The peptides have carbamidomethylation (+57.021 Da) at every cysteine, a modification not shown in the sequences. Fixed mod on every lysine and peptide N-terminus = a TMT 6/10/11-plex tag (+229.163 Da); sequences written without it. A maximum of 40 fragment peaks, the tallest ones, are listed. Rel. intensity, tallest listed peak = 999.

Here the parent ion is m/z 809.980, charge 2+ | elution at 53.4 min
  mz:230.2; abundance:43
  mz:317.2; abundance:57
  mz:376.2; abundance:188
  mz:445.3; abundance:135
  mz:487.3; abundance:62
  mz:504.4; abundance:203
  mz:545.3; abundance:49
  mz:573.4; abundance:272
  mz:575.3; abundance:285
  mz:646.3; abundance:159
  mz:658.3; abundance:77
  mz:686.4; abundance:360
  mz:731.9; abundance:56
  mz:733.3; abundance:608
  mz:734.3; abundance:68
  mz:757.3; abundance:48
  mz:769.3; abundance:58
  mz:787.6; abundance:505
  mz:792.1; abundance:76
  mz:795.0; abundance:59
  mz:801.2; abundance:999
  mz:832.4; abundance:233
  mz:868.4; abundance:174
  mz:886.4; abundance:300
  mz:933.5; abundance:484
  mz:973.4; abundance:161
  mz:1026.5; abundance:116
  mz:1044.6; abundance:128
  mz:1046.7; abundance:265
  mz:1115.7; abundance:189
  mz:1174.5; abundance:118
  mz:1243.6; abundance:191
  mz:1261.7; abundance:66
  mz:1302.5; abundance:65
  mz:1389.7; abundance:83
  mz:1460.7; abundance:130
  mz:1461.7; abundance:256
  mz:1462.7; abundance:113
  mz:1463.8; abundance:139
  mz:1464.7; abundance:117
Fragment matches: 376.2 [y1+]; 504.4 [y2+]; 575.3 [y3+]; 646.3 [y4+]; 733.3 [y5+]; 832.4 [y6+]; 933.5 [y7+]; 1046.7 [y8+]; 1174.5 [y9+]; 1302.5 [y10+]; 317.2 [b1+]; 445.3 [b2+]; 573.4 [b3+]; 686.4 [b4+]; 787.6 [b5+]; 886.4 [b6+]; 973.4 [b7+]; 1044.6 [b8+]; 1115.7 [b9+]; 1243.6 [b10+]; 487.3 [y2-NH3+]; 769.3 [b5-H2O+]; 868.4 [b6-H2O+]; 1026.5 [b8-H2O+]; 545.3 [a3+]; 658.3 [a4+]; 801.2 [precursor-H2O++]; 734.3 [y5+ iso1]
Interpretation: SQQLTVSAAQK
Match probability: 99%
Modifications: only the fixed ones
Explained intensity: 85%
Bonds covered: 10 of 10
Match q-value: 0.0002
Source protein: Ras/Rap GTPase-activating protein SynGAP (Syngap1, F6SEU4)
Residues: 1070-1080
Protein's organism: Mus musculus
Residues the ladder does not order: none

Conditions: The sample derives from Mus musculus. The protein sample was treated with trypsin for digestion. Frag. method: CID. Fragments were measured at unit resolution, so match them within 0.5 m/z.